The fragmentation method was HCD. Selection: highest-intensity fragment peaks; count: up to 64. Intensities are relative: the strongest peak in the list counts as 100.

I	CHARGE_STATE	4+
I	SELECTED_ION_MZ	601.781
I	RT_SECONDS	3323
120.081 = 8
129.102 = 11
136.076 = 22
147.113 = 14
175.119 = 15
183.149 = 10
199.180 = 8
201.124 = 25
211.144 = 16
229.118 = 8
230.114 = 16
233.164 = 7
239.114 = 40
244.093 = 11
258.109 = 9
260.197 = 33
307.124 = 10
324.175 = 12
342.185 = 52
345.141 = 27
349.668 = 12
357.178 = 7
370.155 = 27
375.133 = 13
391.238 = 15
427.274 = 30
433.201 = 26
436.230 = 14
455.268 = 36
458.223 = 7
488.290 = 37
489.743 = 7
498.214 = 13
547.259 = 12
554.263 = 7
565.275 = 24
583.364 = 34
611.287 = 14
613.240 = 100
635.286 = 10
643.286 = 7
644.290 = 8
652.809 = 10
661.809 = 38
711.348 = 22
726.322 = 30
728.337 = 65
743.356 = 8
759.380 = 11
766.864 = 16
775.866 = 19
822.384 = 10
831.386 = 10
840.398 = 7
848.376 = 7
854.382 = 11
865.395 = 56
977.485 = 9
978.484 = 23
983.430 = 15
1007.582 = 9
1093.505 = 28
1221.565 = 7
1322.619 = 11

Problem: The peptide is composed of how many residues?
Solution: It contains 19 residues.

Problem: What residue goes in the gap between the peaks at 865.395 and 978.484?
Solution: Subtraction gives 113.089, which matches the residue mass of leucine or isoleucine (L/I) (113.084).

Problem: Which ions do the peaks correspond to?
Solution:
ion	m/z
b5	613.240
y5	728.337
y6	865.395
b2	239.114
y10++	661.809
b6	726.322
y8	1093.505
int(TQD)	345.141
b3	370.155
y6++	433.201
int(VT)	201.124
y4	565.275
y7	978.484
Imm-Y	136.076
y11++	711.348
y12++	775.866
y12-H2O++	766.864
int(TQ)	230.114
y1	175.119
b8	983.430
y3	436.230
y9++	611.287
int(MQD)	375.133
b4	498.214
y8++	547.259
b7	854.382
int(QD)	244.093
y10	1322.619
y13-NH3++	831.386
b5++	307.124
y10-H2O++	652.809
int(QE)	258.109
Imm-F	120.081
int(DL)	229.118
y7++	489.743
y9	1221.565
y6-NH3	848.376
int(QEVT)	458.223
int(QDL)	357.178

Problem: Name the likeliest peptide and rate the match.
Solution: THMQDLQEVTQDLHYENFR (confidence 99%)

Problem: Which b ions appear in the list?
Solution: b2, b3, b4, b5, b6, b7 and b8.